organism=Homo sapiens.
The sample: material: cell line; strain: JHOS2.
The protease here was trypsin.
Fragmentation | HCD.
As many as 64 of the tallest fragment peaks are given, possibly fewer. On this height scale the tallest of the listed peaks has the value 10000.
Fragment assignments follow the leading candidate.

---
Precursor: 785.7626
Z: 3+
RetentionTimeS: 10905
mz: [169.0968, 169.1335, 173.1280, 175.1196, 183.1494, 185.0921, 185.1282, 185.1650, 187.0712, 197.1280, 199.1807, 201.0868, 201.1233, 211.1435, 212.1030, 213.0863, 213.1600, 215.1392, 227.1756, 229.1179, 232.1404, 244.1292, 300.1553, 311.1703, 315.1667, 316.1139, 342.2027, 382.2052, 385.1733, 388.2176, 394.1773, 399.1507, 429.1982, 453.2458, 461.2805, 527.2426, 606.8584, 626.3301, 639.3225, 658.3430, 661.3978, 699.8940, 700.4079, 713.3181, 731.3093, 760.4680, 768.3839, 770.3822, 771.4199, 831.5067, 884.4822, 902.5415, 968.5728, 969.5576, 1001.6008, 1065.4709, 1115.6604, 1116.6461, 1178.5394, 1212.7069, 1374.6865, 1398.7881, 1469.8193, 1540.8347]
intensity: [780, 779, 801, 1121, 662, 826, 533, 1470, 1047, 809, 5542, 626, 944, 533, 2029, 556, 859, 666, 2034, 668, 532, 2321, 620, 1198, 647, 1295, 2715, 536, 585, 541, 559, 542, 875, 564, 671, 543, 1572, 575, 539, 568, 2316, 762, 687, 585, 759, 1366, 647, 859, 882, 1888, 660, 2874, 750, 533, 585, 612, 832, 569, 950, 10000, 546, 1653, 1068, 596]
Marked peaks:
461.2805: y4
661.3978: y6 +SI
760.4680: y7 +V
831.5067: y8 +A
902.5415: y9 +A
1001.6008: y10 +V
1115.6604: y11 +N
1212.7069: y12 +P
606.8584: y12^2
1398.7881: y13 +W
699.8940: y13^2
1469.8193: y14 +A
227.1756: b2 +LI
342.2027: b3 +D
199.1807: a2
173.1280: int. SI-CO
187.0712: int. DA
197.1280: int. IT-H2O
201.0868: int. AE
201.1233: int. SI
212.1030: int. PN
215.1392: int. IT
229.1179: int. ID
244.1292: int. TAA
300.1553: int. IDA
311.1703: int. PNV
315.1667: int. TAAA
316.1139: int. DAE
429.1982: int. IDAE
453.2458: int. PNVAA
Best hit: LIDAETTAAAWPNVAAVSITGRK
Est. probability: 99%
Alternatives: none in contention
Molecular formula: C104H171N29O33 | Calculated monoisotopic mass: 2354.2594 Da | Precursor error: +2.8 ppm | Explained intensity: 69% | Source protein: Triokinase/FMN cyclase (TKFC, Q3LXA3)